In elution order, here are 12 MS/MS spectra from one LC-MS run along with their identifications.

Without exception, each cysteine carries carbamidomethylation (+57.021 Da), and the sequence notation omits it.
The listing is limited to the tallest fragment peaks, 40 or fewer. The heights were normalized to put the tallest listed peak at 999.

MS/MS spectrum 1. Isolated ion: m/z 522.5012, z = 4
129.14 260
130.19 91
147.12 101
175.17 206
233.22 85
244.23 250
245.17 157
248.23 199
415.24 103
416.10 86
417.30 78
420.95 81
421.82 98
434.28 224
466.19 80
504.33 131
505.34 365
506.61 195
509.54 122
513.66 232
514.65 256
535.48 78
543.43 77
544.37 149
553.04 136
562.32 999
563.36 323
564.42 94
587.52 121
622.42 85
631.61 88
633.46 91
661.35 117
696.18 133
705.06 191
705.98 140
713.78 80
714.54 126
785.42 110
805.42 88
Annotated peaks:
| m/z | ion |
|---|---|
| 129.14 | y1-H2O or b3++ |
| 147.12 | y1 |
| 248.23 | y2 |
| 434.28 | y4 |
| 505.34 | y5 |
| 509.54 | b10-H2O++ or b15+++ |
| 553.04 | b11-H2O++ |
| 562.32 | y6 |
| 563.36 | y6 iso1 |
| 661.35 | y7 |
| 705.06 | b14-H2O++ |
| 713.78 | b14++ |
| 805.42 | y9 |
Best hit: QGAKPEHISSSCSGVGAGETK (90%)
Precursor mass error: +0.4 ppm; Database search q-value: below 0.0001; Species: Toxoplasma gondii; Order not fixed by the main ion series: Q1-C12, S13-G14, G18-E19

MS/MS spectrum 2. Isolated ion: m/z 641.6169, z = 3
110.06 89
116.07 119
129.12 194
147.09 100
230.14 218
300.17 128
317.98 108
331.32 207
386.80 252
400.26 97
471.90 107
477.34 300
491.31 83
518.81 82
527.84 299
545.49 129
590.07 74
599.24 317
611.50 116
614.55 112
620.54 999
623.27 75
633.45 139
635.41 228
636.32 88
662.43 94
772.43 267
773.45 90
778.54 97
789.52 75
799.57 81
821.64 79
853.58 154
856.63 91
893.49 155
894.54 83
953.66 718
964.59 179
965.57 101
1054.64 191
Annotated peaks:
| m/z | ion |
|---|---|
| 110.06 | imm. H |
| 129.12 | y1-H2O |
| 147.09 | y1 |
| 386.80 | y6++ |
| 471.90 | y8++ |
| 491.31 | b8++ |
| 635.41 | y5 |
| 636.32 | y5 iso1 |
| 662.43 | b5 |
| 772.43 | y6 |
| 773.45 | y6 iso1 |
| 789.52 | b13++ |
| 853.58 | b14++ |
Best hit: M[Oxidation]RVCVM[Oxidation]GDAVHCEQAK (90%)
Precursor mass error: +1.1 ppm; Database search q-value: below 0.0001; Species: Toxoplasma gondii; Order not fixed by the main ion series: M1-V5, M6-D8, A9-V10, C12-E13

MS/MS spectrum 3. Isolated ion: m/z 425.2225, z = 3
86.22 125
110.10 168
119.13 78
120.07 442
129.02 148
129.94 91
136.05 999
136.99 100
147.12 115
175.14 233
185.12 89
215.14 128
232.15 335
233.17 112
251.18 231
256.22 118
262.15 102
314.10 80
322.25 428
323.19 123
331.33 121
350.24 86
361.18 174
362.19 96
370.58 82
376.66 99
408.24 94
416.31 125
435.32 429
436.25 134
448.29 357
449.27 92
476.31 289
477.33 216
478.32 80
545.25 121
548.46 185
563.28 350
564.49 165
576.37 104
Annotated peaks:
| m/z | ion |
|---|---|
| 110.10 | imm. H |
| 136.05 | imm. Y |
| 175.14 | y1 |
| 215.14 | y2-NH3 |
| 232.15 | y2 |
| 251.18 | b2 |
| 322.25 | b3 |
| 361.18 | y3 |
| 435.32 | b4 |
| 436.25 | b4 iso1 |
| 448.29 | y4 |
| 449.27 | y4 iso1 |
| 548.46 | b5 |
| 563.28 | y5 |
Best hit: LHALLYDSEGR (99%)
Precursor mass error: -0.5 ppm; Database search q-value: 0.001; Species: Toxoplasma gondii; Order not fixed by the main ion series: L1-H2

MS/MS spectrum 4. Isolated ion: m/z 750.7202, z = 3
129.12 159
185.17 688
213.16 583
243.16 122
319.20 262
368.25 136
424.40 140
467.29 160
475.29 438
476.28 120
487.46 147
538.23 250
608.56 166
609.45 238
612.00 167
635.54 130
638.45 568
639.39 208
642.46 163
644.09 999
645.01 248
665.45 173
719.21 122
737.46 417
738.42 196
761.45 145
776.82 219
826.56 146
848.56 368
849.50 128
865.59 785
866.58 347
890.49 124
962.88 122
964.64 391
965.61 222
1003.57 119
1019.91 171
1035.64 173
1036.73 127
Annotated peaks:
| m/z | ion |
|---|---|
| 129.12 | y1-H2O |
| 185.17 | a2 |
| 213.16 | b2 |
| 319.20 | y3 |
| 475.29 | y5 |
| 476.28 | y5 iso1 |
| 487.46 | b8++ |
| 608.56 | b11++ |
| 638.45 | y6 |
| 642.46 | y18+++ |
| 644.09 | b12++ |
| 737.46 | y7 |
| 738.42 | y7 iso1 |
| 826.56 | b7 |
| 865.59 | y8 |
| 866.58 | y8 iso1 |
| 962.88 | y18++ |
| 964.64 | y9 |
| 965.61 | y9 iso1 |
| 1019.91 | y19++ |
| 1035.64 | y10 |
| 1036.73 | y10 iso1 |
Best hit: IVIKENEM[Oxidation]AGNAVQVYGVGDK (99%)
Precursor mass error: +1.1 ppm; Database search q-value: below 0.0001; Species: Toxoplasma gondii; Order not fixed by the main ion series: I1-V2, K4-E7, A9-N11, G17-V18, G19-K21

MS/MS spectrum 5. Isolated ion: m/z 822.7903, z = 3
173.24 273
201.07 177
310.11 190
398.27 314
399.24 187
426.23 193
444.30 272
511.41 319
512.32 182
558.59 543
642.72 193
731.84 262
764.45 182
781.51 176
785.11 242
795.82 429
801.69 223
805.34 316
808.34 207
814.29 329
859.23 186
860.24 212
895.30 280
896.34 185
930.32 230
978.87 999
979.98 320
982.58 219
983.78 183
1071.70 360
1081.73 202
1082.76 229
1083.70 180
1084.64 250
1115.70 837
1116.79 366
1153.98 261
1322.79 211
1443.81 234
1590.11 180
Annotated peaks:
| m/z | ion |
|---|---|
| 398.27 | b3 |
| 426.23 | y4-H2O |
| 444.30 | y4 |
| 511.41 | b4 |
| 785.11 | y23+++ |
| 795.82 | y16++ |
| 930.32 | y19++ |
| 978.87 | y20++ |
| 982.58 | y9 |
| 1081.73 | y10 |
| 1322.79 | y13 |
Best hit: LM[Oxidation]HLPAPTPVAGLAVSSVQHPSLK (90%)
Precursor mass error: +1.1 ppm; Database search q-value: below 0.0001; Species: Toxoplasma gondii; Order not fixed by the main ion series: M2-H3, A6-T8, P9-A11, G12-A14, S16-H20, P21-K24

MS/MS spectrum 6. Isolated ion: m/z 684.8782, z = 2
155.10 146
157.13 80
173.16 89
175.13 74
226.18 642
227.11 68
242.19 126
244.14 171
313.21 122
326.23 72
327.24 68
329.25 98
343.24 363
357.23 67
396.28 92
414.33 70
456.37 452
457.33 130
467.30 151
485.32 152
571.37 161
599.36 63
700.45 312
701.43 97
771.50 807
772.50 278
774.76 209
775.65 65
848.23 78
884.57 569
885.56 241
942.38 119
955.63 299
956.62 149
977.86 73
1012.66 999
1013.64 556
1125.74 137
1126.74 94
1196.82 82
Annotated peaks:
| m/z | ion |
|---|---|
| 155.10 | b2-H2O |
| 157.13 | y1-H2O |
| 173.16 | b2 |
| 175.13 | y1 |
| 226.18 | b3-H2O |
| 244.14 | b3 |
| 326.23 | y3-NH3 |
| 329.25 | a4 |
| 343.24 | y3 |
| 357.23 | b4 |
| 396.28 | b5-H2O |
| 414.33 | b5 |
| 456.37 | y4 |
| 467.30 | b6-H2O |
| 485.32 | b6 |
| 571.37 | y5 |
| 700.45 | y6 |
| 701.43 | y6 iso1 |
| 771.50 | y7 |
| 772.50 | y7 iso1 |
| 884.57 | y8 |
| 885.56 | y8 iso1 |
| 955.63 | y9 |
| 956.62 | y9 iso1 |
| 1012.66 | y10 |
| 1013.64 | y10 iso1 |
| 1125.74 | y11 |
| 1126.74 | y11 iso1 |
| 1196.82 | y12 |
Best hit: ATALGALAEDIPAR (99%)
Precursor mass error: +0.7 ppm; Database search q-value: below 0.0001; Species: Toxoplasma gondii; Order not fixed by the main ion series: A1-T2, P12-A13

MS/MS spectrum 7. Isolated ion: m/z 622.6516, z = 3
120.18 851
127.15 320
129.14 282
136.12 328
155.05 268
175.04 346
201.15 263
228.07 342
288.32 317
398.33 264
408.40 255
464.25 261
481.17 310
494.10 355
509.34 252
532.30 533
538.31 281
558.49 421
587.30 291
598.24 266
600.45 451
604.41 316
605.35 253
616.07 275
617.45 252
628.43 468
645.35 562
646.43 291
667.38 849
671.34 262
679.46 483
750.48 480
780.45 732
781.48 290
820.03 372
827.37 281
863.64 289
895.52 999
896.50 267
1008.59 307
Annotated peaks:
| m/z | ion |
|---|---|
| 120.18 | imm. F |
| 129.14 | y1-H2O |
| 136.12 | imm. Y |
| 201.15 | b2-H2O |
| 532.30 | b5 |
| 538.31 | y4 |
| 600.45 | b11++ |
| 645.35 | b6 |
| 646.43 | b6 iso1 |
| 667.38 | y5 |
| 780.45 | y6 |
| 781.48 | y6 iso1 |
| 895.52 | y7 |
| 896.50 | y7 iso1 |
| 1008.59 | y8 |
Best hit: AFQNALVNLDIENNYK (90%)
Precursor mass error: +0.6 ppm; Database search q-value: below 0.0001; Species: Toxoplasma gondii; Order not fixed by the main ion series: A1-A5, V7-N8, N13-K16

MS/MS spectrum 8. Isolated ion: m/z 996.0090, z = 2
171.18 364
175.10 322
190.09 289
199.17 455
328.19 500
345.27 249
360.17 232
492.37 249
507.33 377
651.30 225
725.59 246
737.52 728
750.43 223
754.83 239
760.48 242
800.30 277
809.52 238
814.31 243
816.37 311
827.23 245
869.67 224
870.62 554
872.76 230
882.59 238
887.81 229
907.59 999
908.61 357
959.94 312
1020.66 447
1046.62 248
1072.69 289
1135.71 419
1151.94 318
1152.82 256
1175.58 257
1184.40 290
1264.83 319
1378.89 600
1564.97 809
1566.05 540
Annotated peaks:
| m/z | ion |
|---|---|
| 171.18 | a2 |
| 175.10 | y1 |
| 199.17 | b2 |
| 328.19 | b3 |
| 345.27 | y3 |
| 492.37 | y4 |
| 737.52 | y7 |
| 754.83 | y14++ |
| 907.59 | y9 |
| 908.61 | y9 iso1 |
| 1020.66 | y10 |
| 1135.71 | y11 |
| 1264.83 | y12 |
| 1378.89 | y13 |
| 1564.97 | y15 |
| 1566.05 | y15 iso1 |
Best hit: VVEVGENEDLGLSSAFGLR (99%)
Precursor mass error: +1.4 ppm; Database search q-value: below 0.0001; Species: Toxoplasma gondii; Order not fixed by the main ion series: G11-L12, S13-A15, G17-L18

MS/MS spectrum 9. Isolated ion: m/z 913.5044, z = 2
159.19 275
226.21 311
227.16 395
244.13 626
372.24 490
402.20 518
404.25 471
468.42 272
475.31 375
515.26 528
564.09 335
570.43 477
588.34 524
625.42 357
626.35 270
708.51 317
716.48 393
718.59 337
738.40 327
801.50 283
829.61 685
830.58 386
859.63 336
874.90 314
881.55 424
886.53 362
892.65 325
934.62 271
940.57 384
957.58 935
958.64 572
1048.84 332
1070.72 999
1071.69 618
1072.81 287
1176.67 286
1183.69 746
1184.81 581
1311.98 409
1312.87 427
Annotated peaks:
| m/z | ion |
|---|---|
| 159.19 | b2 |
| 402.20 | b4 |
| 404.25 | y4 |
| 475.31 | y5 |
| 515.26 | b5 |
| 588.34 | y6 |
| 625.42 | b6-H2O |
| 716.48 | y7 |
| 738.40 | b7-H2O |
| 829.61 | y8 |
| 830.58 | y8 iso1 |
| 957.58 | y9 |
| 958.64 | y9 iso1 |
| 1070.72 | y10 |
| 1071.69 | y10 iso1 |
| 1183.69 | y11 |
| 1184.81 | y11 iso1 |
| 1311.98 | y12 |
Best hit: SANELQLLQLQLAGAEK (99%)
Precursor mass error: -0.2 ppm; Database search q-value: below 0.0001; Species: Toxoplasma gondii; Order not fixed by the main ion series: S1-A2, N3-E4, G14-K17

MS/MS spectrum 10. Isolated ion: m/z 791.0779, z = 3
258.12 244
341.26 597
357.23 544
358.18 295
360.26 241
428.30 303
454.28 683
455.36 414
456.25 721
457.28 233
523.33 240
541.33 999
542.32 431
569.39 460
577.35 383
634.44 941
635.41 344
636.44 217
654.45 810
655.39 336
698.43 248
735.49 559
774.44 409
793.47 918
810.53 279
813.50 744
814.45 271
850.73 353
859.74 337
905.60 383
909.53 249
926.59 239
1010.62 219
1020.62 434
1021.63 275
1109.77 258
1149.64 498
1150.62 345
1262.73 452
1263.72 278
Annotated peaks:
| m/z | ion |
|---|---|
| 523.33 | b6-H2O |
| 541.33 | b6 |
| 542.32 | b6 iso1 |
| 577.35 | y6 |
| 634.44 | y7 |
| 635.41 | y7 iso1 |
| 654.45 | b7 |
| 655.39 | b7 iso1 |
| 735.49 | y8 |
| 859.74 | y17++ |
| 905.60 | y10 |
| 926.59 | b19++ |
| 1010.62 | b10 |
| 1020.62 | y11 |
| 1021.63 | y11 iso1 |
| 1109.77 | b11 |
| 1149.64 | y12 |
| 1150.62 | y12 iso1 |
| 1262.73 | y13 |
| 1263.72 | y13 iso1 |
Best hit: ISPSGVIPCVVIEDLGTGGSNTAK (90%)
Precursor mass error: +0.8 ppm; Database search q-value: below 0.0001; Species: Toxoplasma gondii; Order not fixed by the main ion series: I1-V6, P8-V10, L15-G16, S20-K24

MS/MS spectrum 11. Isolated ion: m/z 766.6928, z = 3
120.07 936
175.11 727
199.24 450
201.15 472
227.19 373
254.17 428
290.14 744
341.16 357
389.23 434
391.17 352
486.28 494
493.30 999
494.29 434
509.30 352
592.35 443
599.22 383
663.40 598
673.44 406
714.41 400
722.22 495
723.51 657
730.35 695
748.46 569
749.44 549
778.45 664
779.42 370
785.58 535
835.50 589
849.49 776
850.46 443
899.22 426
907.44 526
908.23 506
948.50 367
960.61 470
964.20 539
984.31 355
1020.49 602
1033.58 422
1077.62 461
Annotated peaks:
| m/z | ion |
|---|---|
| 120.07 | imm. F |
| 391.17 | b3 |
| 493.30 | y4 |
| 494.29 | y4 iso1 |
| 592.35 | y5 |
| 663.40 | y6 |
| 778.45 | y7 |
| 779.42 | y7 iso1 |
| 835.50 | b6 |
| 849.49 | y8 |
| 850.46 | y8 iso1 |
| 948.50 | b7 |
| 1077.62 | y10 |
Best hit: FQDWEEISSVDLADAVAQM[Oxidation]K (90%)
Precursor mass error: +1.9 ppm; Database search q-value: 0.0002; Species: Toxoplasma gondii; Order not fixed by the main ion series: F1-D3, W4-E6, S8-V10, D11-L12, A17-K20

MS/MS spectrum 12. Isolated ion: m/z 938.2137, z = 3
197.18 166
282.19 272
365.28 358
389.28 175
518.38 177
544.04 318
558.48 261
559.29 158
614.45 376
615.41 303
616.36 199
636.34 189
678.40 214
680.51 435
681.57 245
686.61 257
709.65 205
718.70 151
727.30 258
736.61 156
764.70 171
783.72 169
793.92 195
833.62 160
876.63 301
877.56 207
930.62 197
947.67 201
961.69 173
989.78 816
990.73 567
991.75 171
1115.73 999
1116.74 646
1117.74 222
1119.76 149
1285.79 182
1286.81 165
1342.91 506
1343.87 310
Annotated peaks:
| m/z | ion |
|---|---|
| 389.28 | b7++ |
| 518.38 | y4 |
| 544.04 | b10++ |
| 558.48 | y10++ |
| 614.45 | y5-NH3 |
| 636.34 | b12++ |
| 680.51 | b6 |
| 681.57 | b6 iso1 |
| 686.61 | b13++ |
| 727.30 | b14-H2O++ |
| 764.70 | b15++ |
| 876.63 | b8 |
| 877.56 | b8 iso1 |
| 930.62 | y8-NH3 |
| 947.67 | y8 |
| 961.69 | a9 |
| 989.78 | b9 |
| 990.73 | b9 iso1 |
| 1115.73 | y10 |
| 1116.74 | y10 iso1 |
| 1285.79 | y12 |
| 1286.81 | y12 iso1 |
Best hit: ERLPAIPVLPLATVGGLPASQTLIEEK (99%)
Precursor mass error: +2.9 ppm; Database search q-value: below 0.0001; Species: Toxoplasma gondii; Order not fixed by the main ion series: E1-I6, L11-A12, V14-G15, G16-L17, P18-A19, S20-L23, I24-K27

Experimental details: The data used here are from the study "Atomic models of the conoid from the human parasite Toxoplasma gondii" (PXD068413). The sample analysed here came from Toxoplasma gondii. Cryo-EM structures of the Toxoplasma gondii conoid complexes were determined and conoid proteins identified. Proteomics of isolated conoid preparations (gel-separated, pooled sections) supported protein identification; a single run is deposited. Proteolytic enzyme: trypsin. Acquisition was done on Orbitrap Eclipse. The fragment scans are low resolution (about ±0.5 m/z).